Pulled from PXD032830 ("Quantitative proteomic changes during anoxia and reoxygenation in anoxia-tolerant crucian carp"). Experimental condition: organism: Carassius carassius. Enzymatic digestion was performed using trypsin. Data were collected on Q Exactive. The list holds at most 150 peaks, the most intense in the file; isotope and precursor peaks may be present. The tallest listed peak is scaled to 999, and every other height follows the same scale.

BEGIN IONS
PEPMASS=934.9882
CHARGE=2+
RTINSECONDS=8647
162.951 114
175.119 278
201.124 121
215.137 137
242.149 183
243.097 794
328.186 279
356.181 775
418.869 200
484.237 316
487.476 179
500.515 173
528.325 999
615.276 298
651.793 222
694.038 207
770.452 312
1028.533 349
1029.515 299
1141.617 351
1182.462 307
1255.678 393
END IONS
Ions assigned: 175.119 is y1, 528.325 is y5, 770.452 is y7, 1028.533 is y9, 1141.617 is y10, 243.097 is b2, 356.181 is b3, 484.237 is b4, 615.276 is b5, 328.186 is a3, 242.149 is internal LQ
Peptide: (ac)-AELQMLLEEEIPAGKR
Confidence in the match: 0.99
Could also be: none close
Mods: acetylation on the N-terminus
Molecular formula: C81H137N21O27S
Precursor mass error: -5.1 ppm
Backbone bonds with an ion: 9 of 15
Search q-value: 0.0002
Order not fixed by the main ion series: A1-E2, E10-I11, P12-K15